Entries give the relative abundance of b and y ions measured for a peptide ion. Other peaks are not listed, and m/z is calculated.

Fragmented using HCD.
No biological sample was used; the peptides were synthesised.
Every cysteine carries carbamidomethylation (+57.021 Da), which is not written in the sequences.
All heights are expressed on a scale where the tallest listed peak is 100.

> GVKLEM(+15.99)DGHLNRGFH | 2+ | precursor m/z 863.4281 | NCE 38
156.077 : 92 = y1+
157.097 : 6 = b2+
285.192 : 10 = b3+
303.145 : 6 = y2+
360.167 : 10 = y3+
398.276 : 53 = b4+
469.241 : 6 = y8++
516.268 : 9 = y4+
526.755 : 3 = y9++
527.319 : 10 = b5+
630.311 : 29 = y5+
721.336 : 4 = y12++
743.395 : 30 = y6+
785.383 : 4 = y13++
785.893 : 3 = b14++
880.454 : 17 = y7+
937.475 : 100 = y8+
1052.502 : 28 = y9+
1199.537 : 4 = y10+
1328.580 : 5 = y11+
1441.664 : 2 = y12+

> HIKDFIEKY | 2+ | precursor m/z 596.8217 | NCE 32
182.081 : 72 = y1+
251.150 : 100 = b2+
310.176 : 75 = y2+
379.245 : 11 = b3+
439.219 : 23 = y3+
442.237 : 22 = b7++
494.272 : 21 = b4+
506.285 : 47 = b8++
641.341 : 39 = b5+
754.425 : 55 = b6+
883.467 : 94 = b7+
942.493 : 56 = y7+
1055.577 : 18 = y8+

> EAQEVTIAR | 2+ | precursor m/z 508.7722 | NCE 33
175.119 : 26 = y1+
201.087 : 5 = b2+
246.156 : 23 = y2+
280.182 : 1 = y5++
329.146 : 7 = b3+
359.240 : 20 = y3+
444.251 : 2 = y8++
458.188 : 3 = b4+
460.288 : 100 = y4+
559.356 : 62 = y5+
688.399 : 68 = y6+
816.457 : 22 = y7+
887.495 : 2 = y8+

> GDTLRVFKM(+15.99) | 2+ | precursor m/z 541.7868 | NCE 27
166.053 : 100 = y1+
173.056 : 5 = b2+
274.103 : 10 = b3+
294.148 : 29 = y2+
387.187 : 1 = b4+
395.216 : 1 = b7++
405.239 : 4 = y6++
441.217 : 12 = y3+
455.763 : 81 = y7++
459.264 : 7 = b8++
513.276 : 7 = y8++
540.285 : 6 = y4+
543.289 : 16 = b5+
642.357 : 20 = b6+
696.386 : 9 = y5+
789.425 : 53 = b7+
809.470 : 5 = y6+
910.518 : 4 = y7+
917.520 : 74 = b8+

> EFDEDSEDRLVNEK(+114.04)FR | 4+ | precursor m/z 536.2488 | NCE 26
175.119 : 8 = y1+
277.118 : 7 = b2+
282.666 : 3 = y3++
322.187 : 54 = y2+
347.188 : 8 = y4++
392.145 : 2 = b3+
392.560 : 2 = y8+++
404.209 : 21 = y5++
430.902 : 4 = y9+++
453.743 : 5 = y6++
473.916 : 4 = y10+++
502.927 : 31 = y11+++
541.269 : 63 = y12+++
562.212 : 2 = b9++
564.325 : 31 = y3+
584.283 : 18 = y13+++
588.336 : 9 = y8++
618.754 : 4 = b10++
622.626 : 63 = y14+++
636.215 : 2 = b5+
645.849 : 38 = y9++
671.648 : 5 = y15+++
693.368 : 20 = y4+
710.371 : 40 = y10++
753.887 : 49 = y11++
807.411 : 55 = y5+
811.400 : 100 = y12++
875.921 : 7 = y13++
906.479 : 4 = y6+
933.435 : 2 = y14++

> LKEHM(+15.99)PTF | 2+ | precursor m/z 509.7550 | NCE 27
166.086 : 26 = y1+
242.186 : 18 = b2+
267.134 : 16 = y2+
328.165 : 6 = b5++
364.187 : 58 = y3+
371.229 : 7 = b3+
376.692 : 4 = b6++
427.215 : 100 = b7++
453.213 : 34 = y7++
508.288 : 28 = b4+
511.222 : 21 = y4+
648.281 : 8 = y5+
655.323 : 52 = b5+
752.376 : 5 = b6+
777.324 : 26 = y6+
853.424 : 12 = b7+
905.419 : 12 = y7+

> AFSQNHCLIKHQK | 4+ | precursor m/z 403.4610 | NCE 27
147.113 : 7 = y1+
206.619 : 3 = y3++
219.113 : 15 = b2+
270.666 : 1 = y4++
275.171 : 9 = y2+
393.213 : 2 = y9+++
412.230 : 19 = y3+
435.900 : 5 = y10+++
463.766 : 9 = y7++
464.910 : 100 = y11+++
513.933 : 33 = y12+++
532.295 : 19 = y8++
540.325 : 19 = y4+
589.317 : 55 = y9++
653.346 : 7 = y10++
653.409 : 6 = y5+
696.862 : 36 = y11++
766.493 : 5 = y6+
926.524 : 7 = y7+

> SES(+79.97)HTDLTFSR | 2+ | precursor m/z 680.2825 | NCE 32
175.119 : 21 = y1+
217.082 : 7 = b2+
262.151 : 8 = y2+
384.080 : 2 = b3+
409.219 : 16 = y3+
488.746 : 29 = y8++
510.267 : 28 = y4+
521.139 : 3 = b4+
572.245 : 7 = y9++
623.351 : 44 = y5+
737.214 : 3 = b6+
738.378 : 56 = y6+
839.426 : 100 = y7+
976.485 : 20 = y8+

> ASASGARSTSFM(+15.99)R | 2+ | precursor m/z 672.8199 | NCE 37
159.076 : 50 = b2+
175.119 : 100 = y1+
230.114 : 10 = b3+
317.146 : 8 = b4+
374.167 : 4 = b5+
556.255 : 7 = y4+
601.305 : 19 = b7+
657.302 : 8 = y5+
688.337 : 6 = b8+
744.334 : 10 = y6+
789.385 : 7 = b9+
876.417 : 21 = b10+
1023.485 : 40 = b11+
1170.521 : 6 = b12+